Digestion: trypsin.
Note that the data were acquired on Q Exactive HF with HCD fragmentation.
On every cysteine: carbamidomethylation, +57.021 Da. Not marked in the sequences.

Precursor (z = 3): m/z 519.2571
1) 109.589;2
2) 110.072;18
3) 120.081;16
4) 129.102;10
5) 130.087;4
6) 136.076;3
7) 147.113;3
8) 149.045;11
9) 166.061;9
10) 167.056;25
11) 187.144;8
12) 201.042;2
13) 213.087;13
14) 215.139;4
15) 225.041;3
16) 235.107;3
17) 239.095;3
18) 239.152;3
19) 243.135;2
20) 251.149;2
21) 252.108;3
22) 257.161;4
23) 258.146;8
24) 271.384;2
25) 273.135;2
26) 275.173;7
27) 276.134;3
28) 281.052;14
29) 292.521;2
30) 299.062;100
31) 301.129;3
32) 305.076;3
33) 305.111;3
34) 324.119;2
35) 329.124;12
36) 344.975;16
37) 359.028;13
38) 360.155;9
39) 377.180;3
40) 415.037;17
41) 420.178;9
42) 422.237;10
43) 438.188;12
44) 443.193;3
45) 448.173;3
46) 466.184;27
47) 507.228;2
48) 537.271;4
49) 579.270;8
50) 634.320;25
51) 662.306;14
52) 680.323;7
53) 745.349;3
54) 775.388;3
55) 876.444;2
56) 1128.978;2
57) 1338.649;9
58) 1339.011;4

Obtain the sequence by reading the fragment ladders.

Converting the precursor at m/z 519.2571 (3+) to neutral mass gives 1554.749 Da.

y series, read from the C-terminus, beginning at water plus a proton (19.018):
y1 147.113: +128.095 = K
y2 275.173: +128.060 = Q
y3 422.237: +147.064 = F
y4 537.271: +115.034 = D
y5 634.320: +97.049 = P
y7 876.444: +242.124 = a gap (could be E + L/I, or K + N, in either order)
MH+ exceeds the last y ion by 679.31, corresponding to a gap of unknown composition

With a proton (1.007) as the starting point, the b ladder from the N-terminus reads:
b1 166.061: +165.054 = H with the terminal +27.99
b2 329.124: +163.063 = Y
b3 466.184: +137.060 = H
b4 579.270: +113.086 = L/I
b5 680.323: +101.053 = T

So far the sequence reads [Formyl]-HYHLT<gap 242.124>PDFQK, with masses in place of the unread parts. L is written for L/I.

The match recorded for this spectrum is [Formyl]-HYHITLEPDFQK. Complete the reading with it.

242.124 = LE (calculated 242.127)
Peptide mass: 1554.747 Da (calculated).

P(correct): 90%
Interpreted peaks: 147.113 y1 | 275.173 y2 | 422.237 y3 | 537.271 y4 | 634.320 y5 | 876.444 y7 | 166.061 b1 | 329.124 b2 | 466.184 b3 | 579.270 b4 | 680.323 b5 | 129.102 y1-H2O | 130.087 y1-NH3 | 257.161 y2-H2O | 258.146 y2-NH3 | 745.349 y6-H2O | 448.173 b3-H2O | 662.306 b5-H2O | 775.388 b6-H2O | 301.129 a2 | 438.188 a3 | 360.155 PDF internal | 110.072 imm H | 120.081 imm F | 136.076 imm Y